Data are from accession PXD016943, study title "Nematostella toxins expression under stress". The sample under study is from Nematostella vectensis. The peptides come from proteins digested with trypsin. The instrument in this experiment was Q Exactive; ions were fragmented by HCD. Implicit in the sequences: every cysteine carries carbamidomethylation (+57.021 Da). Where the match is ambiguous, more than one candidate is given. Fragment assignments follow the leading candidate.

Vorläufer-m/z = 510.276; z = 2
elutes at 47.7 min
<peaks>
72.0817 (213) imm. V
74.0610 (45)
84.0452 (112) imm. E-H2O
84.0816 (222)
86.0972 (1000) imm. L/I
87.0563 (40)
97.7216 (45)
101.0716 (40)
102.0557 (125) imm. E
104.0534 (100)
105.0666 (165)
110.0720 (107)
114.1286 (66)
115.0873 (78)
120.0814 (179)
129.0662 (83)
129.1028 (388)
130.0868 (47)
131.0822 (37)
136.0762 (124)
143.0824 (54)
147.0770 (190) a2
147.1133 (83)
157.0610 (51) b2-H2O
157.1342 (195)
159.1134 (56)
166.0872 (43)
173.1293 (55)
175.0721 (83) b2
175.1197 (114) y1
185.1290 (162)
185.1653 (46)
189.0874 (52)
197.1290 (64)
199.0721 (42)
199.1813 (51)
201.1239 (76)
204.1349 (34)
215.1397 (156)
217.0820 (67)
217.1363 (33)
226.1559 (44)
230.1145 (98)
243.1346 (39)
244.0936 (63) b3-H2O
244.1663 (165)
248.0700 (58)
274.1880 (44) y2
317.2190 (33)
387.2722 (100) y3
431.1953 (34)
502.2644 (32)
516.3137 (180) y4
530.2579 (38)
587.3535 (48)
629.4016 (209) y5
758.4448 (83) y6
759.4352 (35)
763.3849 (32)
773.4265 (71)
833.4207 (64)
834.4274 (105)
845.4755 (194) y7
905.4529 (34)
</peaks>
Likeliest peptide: SSSELEIVR
Confidence in the match: 99%
PTMs: none
Chemical formula: C42H74N12O17
Monoisotopic mass: 1018.5295 Da
Explained intensity: 41%
Bond coverage: 7 of 8
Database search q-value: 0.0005
Protein match: Beta-centractin (NEMVEDRAFT_v1g159077, A7RID7)
Protein's organism: Nematostella vectensis
Neutral mass: 1018.537 Da
Order not fixed by the main ion series: none